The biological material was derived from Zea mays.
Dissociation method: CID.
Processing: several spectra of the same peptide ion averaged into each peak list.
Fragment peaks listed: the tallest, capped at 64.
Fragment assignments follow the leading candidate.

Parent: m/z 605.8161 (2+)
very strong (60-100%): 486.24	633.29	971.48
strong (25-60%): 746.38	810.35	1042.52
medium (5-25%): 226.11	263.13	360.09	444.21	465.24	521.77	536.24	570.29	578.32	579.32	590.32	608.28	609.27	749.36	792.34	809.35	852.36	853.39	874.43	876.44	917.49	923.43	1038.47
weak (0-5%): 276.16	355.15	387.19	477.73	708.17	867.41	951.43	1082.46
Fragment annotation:
- 226.11: internal PQ
- 276.16: y2
- 387.19: y3-H2O
- 465.24: b5
- 477.73: y8-NH3++
- 486.24: y8++
- 521.77: y9++
- 536.24: y4
- 570.29: y10++
- 578.32: b6
- 579.32: b6 iso1
- 633.29: y5
- 746.38: y6
- 874.43: y7
- 971.48: y8
- 1042.52: y9
Plausible peptides:
  APAPQIPMETR [0.99]
Formula: C52H87N15O16S | Matched intensity: 68% | Protein match: Photosystem I assembly factor PSA3, chloroplastic (PSA3, B4FSG1) | Protein positions: 171-181 | Species: Zea mays